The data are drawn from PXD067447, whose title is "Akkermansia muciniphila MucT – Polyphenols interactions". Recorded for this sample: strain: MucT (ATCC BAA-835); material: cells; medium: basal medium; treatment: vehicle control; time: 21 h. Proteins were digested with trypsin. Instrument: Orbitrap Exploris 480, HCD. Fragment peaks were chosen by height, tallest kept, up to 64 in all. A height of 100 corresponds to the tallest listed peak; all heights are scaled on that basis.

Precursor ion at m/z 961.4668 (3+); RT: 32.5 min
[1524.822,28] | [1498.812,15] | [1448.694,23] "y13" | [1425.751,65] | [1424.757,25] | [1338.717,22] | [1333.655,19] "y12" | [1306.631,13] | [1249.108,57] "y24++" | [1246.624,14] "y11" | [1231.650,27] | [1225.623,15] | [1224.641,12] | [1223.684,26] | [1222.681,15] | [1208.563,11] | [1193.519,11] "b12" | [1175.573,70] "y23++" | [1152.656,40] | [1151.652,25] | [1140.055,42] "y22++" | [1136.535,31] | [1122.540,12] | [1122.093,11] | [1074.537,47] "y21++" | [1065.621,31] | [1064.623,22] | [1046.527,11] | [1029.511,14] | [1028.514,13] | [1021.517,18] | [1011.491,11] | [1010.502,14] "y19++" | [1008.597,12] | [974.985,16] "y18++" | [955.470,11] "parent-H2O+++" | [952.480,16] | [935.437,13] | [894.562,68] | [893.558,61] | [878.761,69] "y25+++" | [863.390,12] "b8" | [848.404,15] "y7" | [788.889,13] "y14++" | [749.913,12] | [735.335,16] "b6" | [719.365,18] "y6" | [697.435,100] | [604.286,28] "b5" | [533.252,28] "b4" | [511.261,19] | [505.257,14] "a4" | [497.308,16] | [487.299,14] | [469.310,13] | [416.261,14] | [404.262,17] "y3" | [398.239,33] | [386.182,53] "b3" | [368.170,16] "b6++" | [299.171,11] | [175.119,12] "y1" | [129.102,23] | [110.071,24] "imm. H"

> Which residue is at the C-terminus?
R, that is, arginine.

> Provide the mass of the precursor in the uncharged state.
First m/z − 1.00728, then × 3: 2881.379 Da.

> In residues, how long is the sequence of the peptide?
Peptide length = 27 residues.

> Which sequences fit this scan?
* FTHFAMGAAGMALKDSGLDLEAEDKTR (very strong, 99%)
Probably mixed in: VGIQVSDASGNPVPLAQLR, charge 2, m/z 961.03; its peaks: b4 at 398.239; y3 at 416.261; y4 at 487.299; b5 at 497.308; y6 at 697.435; y8 at 893.558; y10 at 1064.623; y11 at 1151.652; y14 at 1424.757